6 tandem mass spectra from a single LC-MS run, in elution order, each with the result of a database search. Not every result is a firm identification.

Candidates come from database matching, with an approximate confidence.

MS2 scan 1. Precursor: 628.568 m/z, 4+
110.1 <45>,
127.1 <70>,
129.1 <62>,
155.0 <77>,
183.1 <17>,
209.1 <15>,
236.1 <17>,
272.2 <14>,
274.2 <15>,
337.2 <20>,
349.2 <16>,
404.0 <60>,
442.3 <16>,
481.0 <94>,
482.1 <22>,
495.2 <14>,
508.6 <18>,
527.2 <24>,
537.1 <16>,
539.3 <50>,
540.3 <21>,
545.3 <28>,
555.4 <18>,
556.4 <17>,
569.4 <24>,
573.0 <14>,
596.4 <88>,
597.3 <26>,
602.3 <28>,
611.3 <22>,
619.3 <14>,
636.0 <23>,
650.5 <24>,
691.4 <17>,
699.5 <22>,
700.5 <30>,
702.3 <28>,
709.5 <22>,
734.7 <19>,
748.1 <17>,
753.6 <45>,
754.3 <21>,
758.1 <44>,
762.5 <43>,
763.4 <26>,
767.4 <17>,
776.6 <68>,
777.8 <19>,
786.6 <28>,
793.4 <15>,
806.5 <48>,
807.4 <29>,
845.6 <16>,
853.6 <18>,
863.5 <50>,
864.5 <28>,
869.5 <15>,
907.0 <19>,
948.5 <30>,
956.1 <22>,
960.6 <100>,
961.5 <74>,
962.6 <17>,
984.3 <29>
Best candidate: GPVGPHGPP[Oxidation]GKDGTSGHPGPIGPP[Oxidation]GPR
Confidence: likely, 70%
Also possible: n/a
Observed mass: 2510.243 Da
Ion assignments: 960.6 -> y10 | 481.0 -> y10 2+ | 596.4 -> y6 | 155.0 -> b2 | 961.5 -> y10 isotope | 127.1 -> a2 | 776.6 -> b17 2+ | 404.0 -> y8 2+ | 863.5 -> y9 | 539.3 -> y5 | 806.5 -> y8 | 753.6 -> y24 3+ | 110.1 -> Imm-H | 758.1 -> y16 2+ | 700.5 -> y15 2+ | 807.4 -> y8 isotope | 984.3 -> y21 2+ | 545.3 -> b6 | 864.5 -> y9 isotope | 702.3 -> y22 3+ | 602.3 -> b7 | 597.3 -> y6 isotope | 636.0 -> b14 2+ | 709.5 -> y7 | 540.3 -> y5 isotope | 907.0 -> y19 2+ | 734.7 -> y23 3+ | 853.6 -> b19 2+ | 767.4 -> b17-H2O 2+ | 236.1 -> b3-H2O | 691.4 -> y7-H2O or y15-H2O 2+ | 442.3 -> y4 | 869.5 -> b10 | 272.2 -> y2

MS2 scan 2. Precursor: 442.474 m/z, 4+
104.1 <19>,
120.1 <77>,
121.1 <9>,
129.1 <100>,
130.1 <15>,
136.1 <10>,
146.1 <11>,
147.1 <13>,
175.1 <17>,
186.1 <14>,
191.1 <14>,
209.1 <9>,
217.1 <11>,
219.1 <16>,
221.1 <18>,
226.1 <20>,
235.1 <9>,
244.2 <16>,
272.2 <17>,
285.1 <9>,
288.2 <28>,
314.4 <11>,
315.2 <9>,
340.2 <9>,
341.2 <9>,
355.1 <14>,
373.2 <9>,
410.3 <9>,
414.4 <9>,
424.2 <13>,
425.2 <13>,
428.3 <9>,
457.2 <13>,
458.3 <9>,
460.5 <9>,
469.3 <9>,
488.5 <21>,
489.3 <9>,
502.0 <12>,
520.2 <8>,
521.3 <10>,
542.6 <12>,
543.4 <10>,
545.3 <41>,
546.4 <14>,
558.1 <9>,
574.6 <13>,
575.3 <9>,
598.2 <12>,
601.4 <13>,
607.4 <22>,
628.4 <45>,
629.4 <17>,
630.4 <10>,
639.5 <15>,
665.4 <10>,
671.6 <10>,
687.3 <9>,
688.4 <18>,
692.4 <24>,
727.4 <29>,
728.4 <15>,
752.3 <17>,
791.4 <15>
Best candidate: VFDKEGN[Deamidated]GKVM[Oxidation]GAELR
Confidence: likely, 75%
Also possible: n/a
Observed mass: 1765.867 Da
Ion assignments: 120.1 -> Imm-F | 545.3 -> y5 | 288.2 -> y2 | 692.4 -> y6 | 175.1 -> y1 | 219.1 -> a2 | 639.5 -> y12 2+ | 791.4 -> y7 or b7 | 460.5 -> y8 2+

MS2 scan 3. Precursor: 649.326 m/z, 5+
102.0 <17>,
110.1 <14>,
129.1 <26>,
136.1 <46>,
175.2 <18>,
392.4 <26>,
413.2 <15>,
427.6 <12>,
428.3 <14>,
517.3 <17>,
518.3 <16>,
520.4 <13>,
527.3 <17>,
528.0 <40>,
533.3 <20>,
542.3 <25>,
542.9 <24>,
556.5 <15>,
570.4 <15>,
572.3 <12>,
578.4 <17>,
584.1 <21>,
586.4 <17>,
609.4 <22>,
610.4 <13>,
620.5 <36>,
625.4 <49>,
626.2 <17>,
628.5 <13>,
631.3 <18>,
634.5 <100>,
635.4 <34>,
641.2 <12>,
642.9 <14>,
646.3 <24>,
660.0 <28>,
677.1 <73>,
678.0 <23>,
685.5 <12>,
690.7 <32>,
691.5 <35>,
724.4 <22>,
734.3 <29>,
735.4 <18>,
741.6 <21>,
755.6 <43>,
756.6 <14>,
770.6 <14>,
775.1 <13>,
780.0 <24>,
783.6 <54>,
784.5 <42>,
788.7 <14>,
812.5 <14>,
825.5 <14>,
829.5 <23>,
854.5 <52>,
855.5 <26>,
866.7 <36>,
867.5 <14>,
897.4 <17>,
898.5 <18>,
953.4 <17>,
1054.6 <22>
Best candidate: VN[Deamidated]GRRPLTTSPSLEGTQETYTVAHEENVR
Confidence: probable, 95%
Also possible: n/a
Modifications: deamidation on N2 | Protein: MAPK regulated corepressor interacting protein 2 (Mcrip2, Q9CQB2) | Observed mass: 3241.594 Da
Ion assignments: 634.5 -> b12 2+ | 783.6 -> y6 | 854.5 -> y7 | 136.1 -> Imm-Y | 755.6 -> b14 2+ | 528.0 -> y9 2+ | 866.7 -> b24 3+ | 392.4 -> y6 2+ | 855.5 -> y7 isotope | 542.3 -> b10 2+ | 646.3 -> y5 | 1054.6 -> y9 | 609.4 -> y10 2+ | 898.5 -> b17 2+ | 175.2 -> y1 | 517.3 -> y4 | 953.4 -> y8 | 788.7 -> y13 2+ | 428.3 -> b4 | 110.1 -> Imm-H | 775.1 -> b15-H2O 2+

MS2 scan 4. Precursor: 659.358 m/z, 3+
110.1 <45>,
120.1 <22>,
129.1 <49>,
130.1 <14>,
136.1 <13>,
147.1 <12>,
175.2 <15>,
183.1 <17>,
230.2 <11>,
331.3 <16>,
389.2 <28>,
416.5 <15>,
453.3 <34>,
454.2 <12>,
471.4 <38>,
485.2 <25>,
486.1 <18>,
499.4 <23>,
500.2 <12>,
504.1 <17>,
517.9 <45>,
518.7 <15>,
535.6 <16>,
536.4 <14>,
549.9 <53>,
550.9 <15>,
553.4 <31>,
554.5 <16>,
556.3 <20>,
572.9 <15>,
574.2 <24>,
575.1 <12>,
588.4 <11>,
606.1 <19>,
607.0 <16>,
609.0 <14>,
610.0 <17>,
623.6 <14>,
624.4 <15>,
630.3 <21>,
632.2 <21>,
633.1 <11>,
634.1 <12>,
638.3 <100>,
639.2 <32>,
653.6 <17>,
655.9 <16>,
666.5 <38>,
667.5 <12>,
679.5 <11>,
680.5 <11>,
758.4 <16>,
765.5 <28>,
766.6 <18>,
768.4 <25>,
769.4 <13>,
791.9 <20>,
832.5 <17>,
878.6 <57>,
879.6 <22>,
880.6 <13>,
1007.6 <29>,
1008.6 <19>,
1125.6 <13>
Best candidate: TKTP[Oxidation]GAMEHELVLHQLR
Confidence: likely, 65%
Also possible: TKTPGAM[Oxidation]EHELVLHQLR, unlikely, 25%
Same sequence; the site is what is uncertain.
Observed mass: 1975.052 Da
Ion assignments, assuming the first: 878.6 -> y7 | 549.9 -> b10 2+ | 110.1 -> Imm-H | 666.5 -> y5 | 553.4 -> y4 | 1007.6 -> y8 | 765.5 -> y6 | 485.2 -> b9 2+ | 879.6 -> y7 isotope | 1008.6 -> y8 isotope | 832.5 -> b8 | 653.6 -> precursor-H2O 3+ | 655.9 -> b12 2+ | 331.3 -> b3 | 572.9 -> y9 2+ | 175.2 -> y1 | 667.5 -> y5 isotope | 230.2 -> b2

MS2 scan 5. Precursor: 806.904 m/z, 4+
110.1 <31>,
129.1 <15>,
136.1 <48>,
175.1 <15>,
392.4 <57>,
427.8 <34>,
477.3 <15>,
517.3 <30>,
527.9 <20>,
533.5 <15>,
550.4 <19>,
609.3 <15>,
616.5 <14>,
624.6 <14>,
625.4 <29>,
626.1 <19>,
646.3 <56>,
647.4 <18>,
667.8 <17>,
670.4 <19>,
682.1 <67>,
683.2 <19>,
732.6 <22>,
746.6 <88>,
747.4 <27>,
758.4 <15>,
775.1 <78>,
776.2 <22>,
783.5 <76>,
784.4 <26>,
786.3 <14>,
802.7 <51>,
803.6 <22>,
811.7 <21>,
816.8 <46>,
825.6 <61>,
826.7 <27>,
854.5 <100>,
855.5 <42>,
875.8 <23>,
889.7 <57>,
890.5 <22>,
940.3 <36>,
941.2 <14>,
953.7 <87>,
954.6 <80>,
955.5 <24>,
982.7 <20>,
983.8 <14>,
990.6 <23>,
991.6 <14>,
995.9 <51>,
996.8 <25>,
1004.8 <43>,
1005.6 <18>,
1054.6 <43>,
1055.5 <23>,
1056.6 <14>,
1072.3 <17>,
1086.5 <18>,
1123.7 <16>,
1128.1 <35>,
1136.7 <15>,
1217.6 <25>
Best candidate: VN[Ammonia-loss]GRRPLTTSPSLEGTQETYTVAHEENVR
Confidence: possible, 60%
Also possible: n/a
Observed mass: 3223.587 Da
Ion assignments: 854.5 -> y7 | 746.6 -> b14 2+ | 953.7 -> y8 or b18 2+ | 775.1 -> b15 2+ | 783.5 -> y6 | 682.1 -> b13 2+ | 825.6 -> b16 2+ | 392.4 -> y6 2+ | 889.7 -> b17 2+ | 646.3 -> y5 | 802.7 -> precursor-H2O 4+ | 136.1 -> Imm-Y | 1054.6 -> y9 | 1004.8 -> b19 2+ | 855.5 -> y7 isotope | 427.8 -> y7 2+ | 110.1 -> Imm-H | 517.3 -> y4 | 625.4 -> b12 2+ | 784.4 -> y6 isotope | 1217.6 -> y10 | 1055.5 -> y9 isotope | 527.9 -> y9 2+ | 647.4 -> y5 isotope | 1086.5 -> b20 2+ | 758.4 -> b21 3+ or b7-H2O | 477.3 -> y8 2+ | 1136.7 -> b21 2+ | 175.1 -> y1 | 533.5 -> b10 2+

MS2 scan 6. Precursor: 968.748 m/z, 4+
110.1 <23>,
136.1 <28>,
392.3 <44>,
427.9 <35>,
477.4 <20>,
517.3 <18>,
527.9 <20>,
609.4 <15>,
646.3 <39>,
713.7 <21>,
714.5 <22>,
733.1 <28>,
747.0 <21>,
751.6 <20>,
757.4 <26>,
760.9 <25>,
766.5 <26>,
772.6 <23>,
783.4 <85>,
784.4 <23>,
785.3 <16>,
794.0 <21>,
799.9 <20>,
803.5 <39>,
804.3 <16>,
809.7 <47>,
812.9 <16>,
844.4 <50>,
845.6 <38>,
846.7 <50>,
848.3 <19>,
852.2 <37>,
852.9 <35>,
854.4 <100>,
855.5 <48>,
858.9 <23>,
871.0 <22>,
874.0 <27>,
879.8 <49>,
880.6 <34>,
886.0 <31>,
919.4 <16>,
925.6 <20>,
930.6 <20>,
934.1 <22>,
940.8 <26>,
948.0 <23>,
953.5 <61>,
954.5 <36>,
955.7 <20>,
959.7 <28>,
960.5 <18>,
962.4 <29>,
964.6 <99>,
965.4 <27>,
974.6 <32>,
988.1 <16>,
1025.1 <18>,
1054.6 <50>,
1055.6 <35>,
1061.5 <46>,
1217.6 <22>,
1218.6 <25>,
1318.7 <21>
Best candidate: LVFNRVN[Deamidated]GRRPLTTSPSLEGTQETYTVAHEENVR
Confidence: likely, 65%
Also possible: n/a
Observed mass: 3870.963 Da
Ion assignments: 854.4 -> y7 | 964.6 -> precursor-H2O 4+ | 783.4 -> y6 | 953.5 -> y8 | 1054.6 -> y9 | 844.4 -> b7 | 855.5 -> y7 isotope | 392.3 -> y6 2+ | 646.3 -> y5 | 852.2 -> b23 3+ | 954.5 -> y8 isotope | 1055.6 -> y9 isotope | 427.9 -> y7 2+ | 886.0 -> b24 3+ | 136.1 -> Imm-Y | 766.5 -> b21 3+ or y6-NH3 | 784.4 -> y6 isotope | 110.1 -> Imm-H | 1217.6 -> y10 | 1318.7 -> y11 | 527.9 -> y9 2+ | 477.4 -> y8 2+ | 517.3 -> y4 | 609.4 -> y10 2+

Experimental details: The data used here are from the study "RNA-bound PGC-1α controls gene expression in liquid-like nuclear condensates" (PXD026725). Organism: Mus musculus. The study asks how the C-terminal domain of the transcriptional coactivator PGC-1α binds RNA and assembles protein complexes in muscle cells. Recombinant His-tagged PGC-1α CTD was used to pull down interacting proteins from C2C12 myotube nuclear extracts, with or without RNase treatment, against no-bait controls; TMT proteomics was also performed. Proteolysis: trypsin. MS2 resolution: low (0.5 m/z tolerance).